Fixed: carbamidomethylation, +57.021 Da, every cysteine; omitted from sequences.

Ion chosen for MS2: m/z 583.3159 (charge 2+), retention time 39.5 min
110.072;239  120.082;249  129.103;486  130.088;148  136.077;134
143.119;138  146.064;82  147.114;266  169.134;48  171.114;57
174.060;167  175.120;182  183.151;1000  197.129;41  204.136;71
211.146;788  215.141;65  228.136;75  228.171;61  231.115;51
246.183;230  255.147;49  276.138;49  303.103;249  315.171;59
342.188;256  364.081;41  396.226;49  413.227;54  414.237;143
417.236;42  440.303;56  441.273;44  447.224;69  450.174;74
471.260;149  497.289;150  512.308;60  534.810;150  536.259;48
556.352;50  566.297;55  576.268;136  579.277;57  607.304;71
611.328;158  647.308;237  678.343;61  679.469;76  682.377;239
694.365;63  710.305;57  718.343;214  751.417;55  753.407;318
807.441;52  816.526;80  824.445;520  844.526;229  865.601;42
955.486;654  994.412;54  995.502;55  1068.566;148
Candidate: PLMAAANGGHVK 99%
Mass error: +8.5 ppm | Matched intensity: 54% | Cleavages seen: 8 of 11 | Protein match: Ankyrin repeat domain-containing protein 17 (ANKRD17, O75179) | Protein positions: 304-315 | Taxon: Homo sapiens
Fragment ions:
110.072;239 [imm(H)]  120.082;249 [?]  129.103;486 [y1-H2O]  130.088;148 [y1-NH3]  136.077;134 [?]
143.119;138 [?]  146.064;82 [?]  147.114;266 [y1]  169.134;48 [?]  171.114;57 [?]
174.060;167 [?]  175.120;182 [?]  183.151;1000 [a2]  197.129;41 [?]  204.136;71 [?]
211.146;788 [b2]  215.141;65 [?]  228.136;75 [?]  228.171;61 [y2-H2O]  231.115;51 [?]
246.183;230 [y2]  255.147;49 [?]  276.138;49 [?]  303.103;249 [?]  315.171;59 [?]
342.188;256 [b3]  364.081;41 [?]  396.226;49 [?]  413.227;54 [b4]  414.237;143 [?]
417.236;42 [?]  440.303;56 [?]  441.273;44 [?]  447.224;69 [?]  450.174;74 [?]
471.260;149 [?]  497.289;150 [y5]  512.308;60 [?]  534.810;150 [?]  536.259;48 [?]
556.352;50 [?]  566.297;55 [?]  576.268;136 [?]  579.277;57 [?]  607.304;71 [?]
611.328;158 [y6]  647.308;237 [?]  678.343;61 [?]  679.469;76 [?]  682.377;239 [?]
694.365;63 [?]  710.305;57 [?]  718.343;214 [?]  751.417;55 [?]  753.407;318 [y8]
807.441;52 [?]  816.526;80 [?]  824.445;520 [y9]  844.526;229 [?]  865.601;42 [?]
955.486;654 [y10]  994.412;54 [?]  995.502;55 [?]  1068.566;148 [y11]

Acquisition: The sample originates from Homo sapiens. The technique used to fragment the peptides was HCD.